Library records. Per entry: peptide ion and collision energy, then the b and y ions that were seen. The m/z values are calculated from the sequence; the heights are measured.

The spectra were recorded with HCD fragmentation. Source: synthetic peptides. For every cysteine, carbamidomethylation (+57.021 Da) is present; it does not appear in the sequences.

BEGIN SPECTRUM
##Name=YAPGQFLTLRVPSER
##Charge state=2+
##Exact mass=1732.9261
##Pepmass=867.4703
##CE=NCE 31
| MZ | RelativeIntensity (%) | assignment |
| ---: | ---: | ---: |
| 175.119 | 50 | y1 |
| 235.108 | 6 | b2 |
| 304.162 | 3 | y2 |
| 391.194 | 1 | y3 |
| 479.277 | 1 | y8²⁺ |
| 488.246 | 23 | y4 |
| 517.241 | 2 | b5 |
| 535.819 | 2 | y9²⁺ |
| 587.315 | 12 | y5 |
| 609.354 | 3 | y10²⁺ |
| 664.309 | 2 | b6 |
| 673.383 | 2 | y11²⁺ |
| 701.894 | 1 | y12²⁺ |
| 743.416 | 1 | y6 |
| 750.420 | 100 | y13²⁺ |
| 785.939 | 13 | y14²⁺ |
| 856.500 | 2 | y7 |
| 957.548 | 2 | y8 |
| 1070.632 | 1 | y9 |
| 1147.626 | 4 | b10 |
| 1217.700 | 2 | y10 |
| 1246.694 | 4 | b11 |
| 1343.747 | 1 | b12 |
| 1402.780 | 1 | y12 |
| 1499.833 | 2 | y13 |
| 1559.822 | 14 | b14 |
END SPECTRUM

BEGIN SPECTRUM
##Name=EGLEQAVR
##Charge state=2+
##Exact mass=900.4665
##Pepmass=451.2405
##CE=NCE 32
| MZ | RelativeIntensity (%) | assignment |
| ---: | ---: | ---: |
| 175.119 | 50 | y1 |
| 187.071 | 20 | b2 |
| 274.187 | 28 | y2 |
| 300.155 | 5 | b3 |
| 345.224 | 78 | y3 |
| 358.208 | 2 | y6²⁺ |
| 473.283 | 100 | y4 |
| 602.326 | 84 | y5 |
| 715.410 | 11 | y6 |
| 772.431 | 13 | y7 |
END SPECTRUM

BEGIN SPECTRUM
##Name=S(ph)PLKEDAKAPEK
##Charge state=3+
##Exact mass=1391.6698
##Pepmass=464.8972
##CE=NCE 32
| MZ | RelativeIntensity (%) | assignment |
| ---: | ---: | ---: |
| 147.113 | 30 | y1 |
| 187.108 | 2 | y3²⁺ |
| 222.626 | 1 | y4²⁺ |
| 265.058 | 1 | b2 |
| 276.155 | 6 | y2 |
| 286.674 | 15 | y5²⁺ |
| 322.192 | 100 | y6²⁺ |
| 373.208 | 48 | y3 |
| 378.142 | 3 | b3 |
| 379.706 | 4 | y7²⁺ |
| 444.245 | 85 | y4 |
| 508.275 | 29 | y9²⁺ |
| 564.817 | 15 | y10²⁺ |
| 572.340 | 11 | y5 |
| 613.343 | 10 | y11²⁺ |
| 750.307 | 5 | b6 |
| 758.404 | 7 | y7 |
| 887.447 | 12 | y8 |
| 1015.542 | 2 | y9 |
END SPECTRUM

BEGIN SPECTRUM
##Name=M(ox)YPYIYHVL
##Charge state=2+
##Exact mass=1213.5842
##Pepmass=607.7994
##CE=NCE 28
| MZ | RelativeIntensity (%) | assignment |
| ---: | ---: | ---: |
| 132.102 | 2 | y1 |
| 231.170 | 3 | y2 |
| 311.106 | 32 | b2 |
| 368.229 | 19 | y3 |
| 408.159 | 3 | b3 |
| 452.750 | 32 | y7²⁺ |
| 492.718 | 6 | b7²⁺ |
| 531.293 | 14 | y4 |
| 534.282 | 2 | y8²⁺ |
| 542.252 | 2 | b8²⁺ |
| 644.377 | 10 | y5 |
| 684.306 | 2 | b5 |
| 807.440 | 9 | y6 |
| 847.370 | 3 | b6 |
| 904.493 | 100 | y7 |
| 984.428 | 2 | b7 |
| 1067.556 | 4 | y8 |
END SPECTRUM

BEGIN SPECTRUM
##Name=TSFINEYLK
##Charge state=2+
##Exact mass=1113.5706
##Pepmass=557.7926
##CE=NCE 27
| MZ | RelativeIntensity (%) | assignment |
| ---: | ---: | ---: |
| 147.113 | 12 | y1 |
| 189.087 | 57 | b2 |
| 260.197 | 6 | y2 |
| 336.155 | 17 | b3 |
| 390.219 | 1 | y6²⁺ |
| 423.260 | 8 | y3 |
| 449.239 | 5 | b4 |
| 463.753 | 37 | y7²⁺ |
| 507.269 | 7 | y8²⁺ |
| 552.303 | 7 | y4 |
| 666.346 | 68 | y5 |
| 692.325 | 1 | b6 |
| 779.430 | 67 | y6 |
| 926.498 | 100 | y7 |
| 968.472 | 1 | b8 |
| 1013.530 | 18 | y8 |
END SPECTRUM

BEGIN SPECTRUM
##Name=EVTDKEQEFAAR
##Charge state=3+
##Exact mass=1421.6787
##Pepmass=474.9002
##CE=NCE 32
| MZ | RelativeIntensity (%) | assignment |
| ---: | ---: | ---: |
| 159.100 | 2 | y3²⁺ |
| 175.119 | 29 | y1 |
| 232.634 | 8 | y4²⁺ |
| 246.156 | 30 | y2 |
| 317.193 | 86 | y3 |
| 464.262 | 100 | y4 |
| 489.754 | 51 | y8²⁺ |
| 547.267 | 36 | y9²⁺ |
| 589.272 | 19 | b10²⁺ |
| 593.304 | 50 | y5 |
| 597.791 | 64 | y10²⁺ |
| 647.325 | 4 | y11²⁺ |
| 721.363 | 40 | y6 |
| 850.405 | 42 | y7 |
| 978.500 | 6 | y8 |
| 1093.527 | 1 | y9 |
END SPECTRUM

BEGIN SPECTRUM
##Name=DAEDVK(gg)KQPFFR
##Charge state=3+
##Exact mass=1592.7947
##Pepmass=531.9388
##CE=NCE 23
| MZ | RelativeIntensity (%) | assignment |
| ---: | ---: | ---: |
| 175.119 | 1 | y1 |
| 187.071 | 29 | b2 |
| 283.658 | 13 | y4²⁺ |
| 316.114 | 10 | b3 |
| 322.187 | 3 | y2 |
| 347.687 | 2 | y5²⁺ |
| 411.735 | 7 | y6²⁺ |
| 431.141 | 9 | b4 |
| 450.725 | 2 | b7²⁺ |
| 469.256 | 4 | y3 |
| 514.754 | 37 | b8²⁺ |
| 530.209 | 6 | b5 |
| 532.804 | 22 | y7²⁺ |
| 563.280 | 2 | b9²⁺ |
| 566.309 | 77 | y4 |
| 582.338 | 16 | y8²⁺ |
| 639.851 | 54 | y9²⁺ |
| 694.367 | 7 | y5 |
| 704.373 | 100 | y10²⁺ |
| 739.891 | 3 | y11²⁺ |
| 772.347 | 4 | b6 |
| 822.462 | 2 | y6 |
| 900.442 | 5 | b7 |
| 1028.501 | 5 | b8 |
END SPECTRUM